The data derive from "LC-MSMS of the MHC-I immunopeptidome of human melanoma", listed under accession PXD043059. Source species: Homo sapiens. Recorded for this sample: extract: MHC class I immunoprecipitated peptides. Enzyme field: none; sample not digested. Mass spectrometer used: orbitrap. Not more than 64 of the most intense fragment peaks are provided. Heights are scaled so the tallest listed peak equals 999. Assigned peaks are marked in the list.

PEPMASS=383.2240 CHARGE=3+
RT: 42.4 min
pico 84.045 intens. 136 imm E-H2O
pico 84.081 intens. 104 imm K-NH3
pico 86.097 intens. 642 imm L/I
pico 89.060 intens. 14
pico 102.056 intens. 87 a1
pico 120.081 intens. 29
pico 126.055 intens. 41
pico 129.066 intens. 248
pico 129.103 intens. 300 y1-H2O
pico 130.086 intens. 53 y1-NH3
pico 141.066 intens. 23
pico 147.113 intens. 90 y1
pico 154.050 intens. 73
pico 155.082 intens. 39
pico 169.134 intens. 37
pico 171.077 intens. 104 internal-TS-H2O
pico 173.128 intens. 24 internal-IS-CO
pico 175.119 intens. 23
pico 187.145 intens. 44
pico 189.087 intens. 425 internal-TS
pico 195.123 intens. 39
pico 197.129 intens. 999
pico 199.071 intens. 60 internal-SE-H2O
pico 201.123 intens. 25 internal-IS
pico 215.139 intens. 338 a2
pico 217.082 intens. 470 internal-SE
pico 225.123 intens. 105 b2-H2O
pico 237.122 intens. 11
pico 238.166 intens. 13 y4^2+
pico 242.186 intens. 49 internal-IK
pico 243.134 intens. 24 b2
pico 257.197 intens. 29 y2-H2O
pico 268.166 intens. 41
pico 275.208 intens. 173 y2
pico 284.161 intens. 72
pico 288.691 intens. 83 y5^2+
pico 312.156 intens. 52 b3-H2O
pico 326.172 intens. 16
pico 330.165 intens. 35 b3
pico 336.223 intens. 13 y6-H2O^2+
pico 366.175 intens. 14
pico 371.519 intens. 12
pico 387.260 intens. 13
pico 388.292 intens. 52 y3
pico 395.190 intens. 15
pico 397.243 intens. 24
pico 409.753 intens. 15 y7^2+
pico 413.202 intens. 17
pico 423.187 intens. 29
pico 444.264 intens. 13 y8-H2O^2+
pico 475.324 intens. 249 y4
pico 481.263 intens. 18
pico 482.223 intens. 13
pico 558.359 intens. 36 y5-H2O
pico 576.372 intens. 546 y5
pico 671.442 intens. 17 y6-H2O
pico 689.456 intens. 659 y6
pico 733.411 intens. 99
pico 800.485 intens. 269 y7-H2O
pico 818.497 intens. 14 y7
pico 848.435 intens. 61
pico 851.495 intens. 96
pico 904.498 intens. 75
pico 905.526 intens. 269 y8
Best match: EISEITSIKK - 99%
Modified residues: none
Chemical formula: C50H90N12O18
Calculated mass: 1146.6496 Da
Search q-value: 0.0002
Source protein: Histone acetyltransferase KAT5 (KAT5, Q92993)
Location: 443-452